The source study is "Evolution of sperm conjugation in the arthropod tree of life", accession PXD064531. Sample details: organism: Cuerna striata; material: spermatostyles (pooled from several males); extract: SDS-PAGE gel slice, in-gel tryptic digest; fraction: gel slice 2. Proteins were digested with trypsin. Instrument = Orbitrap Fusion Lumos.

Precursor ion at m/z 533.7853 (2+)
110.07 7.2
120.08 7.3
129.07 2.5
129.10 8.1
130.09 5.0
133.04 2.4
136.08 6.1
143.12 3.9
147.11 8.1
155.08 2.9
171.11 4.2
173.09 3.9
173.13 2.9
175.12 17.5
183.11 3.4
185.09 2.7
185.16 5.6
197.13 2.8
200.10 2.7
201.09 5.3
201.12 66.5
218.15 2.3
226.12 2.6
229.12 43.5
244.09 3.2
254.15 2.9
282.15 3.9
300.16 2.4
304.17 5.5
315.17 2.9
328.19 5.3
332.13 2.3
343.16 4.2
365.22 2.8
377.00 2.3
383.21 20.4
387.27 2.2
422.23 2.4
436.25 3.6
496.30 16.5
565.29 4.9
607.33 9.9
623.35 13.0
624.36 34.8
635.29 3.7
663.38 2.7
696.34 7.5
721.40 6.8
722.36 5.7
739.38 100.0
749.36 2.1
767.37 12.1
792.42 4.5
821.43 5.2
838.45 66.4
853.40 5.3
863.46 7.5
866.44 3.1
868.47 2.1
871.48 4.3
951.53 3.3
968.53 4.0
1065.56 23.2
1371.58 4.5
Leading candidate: DLVDQLAHR (confident, 99%)
Modifications: none; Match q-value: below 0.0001; Stretches of unproven order: A7-H8
Annotated peaks:
110.07 7.2 imm(H)
120.08 7.3 none
129.07 2.5 none
129.10 8.1 none
130.09 5.0 none
133.04 2.4 none
136.08 6.1 none
143.12 3.9 none
147.11 8.1 none
155.08 2.9 none
171.11 4.2 none
173.09 3.9 none
173.13 2.9 none
175.12 17.5 y1
183.11 3.4 none
185.09 2.7 none
185.16 5.6 none
197.13 2.8 none
200.10 2.7 none
201.09 5.3 none
201.12 66.5 a2
218.15 2.3 none
226.12 2.6 none
229.12 43.5 b2
244.09 3.2 int(DQ)
254.15 2.9 none
282.15 3.9 none
300.16 2.4 none
304.17 5.5 y5-NH3 2+
315.17 2.9 none
328.19 5.3 b3
332.13 2.3 none
343.16 4.2 int(VDQ)
365.22 2.8 none
377.00 2.3 none
383.21 20.4 y3
387.27 2.2 none
422.23 2.4 none
436.25 3.6 none
496.30 16.5 y4
565.29 4.9 none
607.33 9.9 y5-NH3
623.35 13.0 none
624.36 34.8 y5
635.29 3.7 none
663.38 2.7 none
696.34 7.5 none
721.40 6.8 none
722.36 5.7 y6-NH3
739.38 100.0 y6
749.36 2.1 none
767.37 12.1 none
792.42 4.5 none
821.43 5.2 y7-NH3
838.45 66.4 y7
853.40 5.3 none
863.46 7.5 none
866.44 3.1 none
868.47 2.1 none
871.48 4.3 none
951.53 3.3 y8
968.53 4.0 none
1065.56 23.2 none
1371.58 4.5 none
Probably mixed in: EAVAMEAFAK (2+, m/z 533.77): 147.11: y1, 201.09: b2, 218.15: y2, 300.16: b3, 365.22: y3, 436.25: y4, 565.29: y5, 696.34: y6, 767.37: y7, 866.44: y8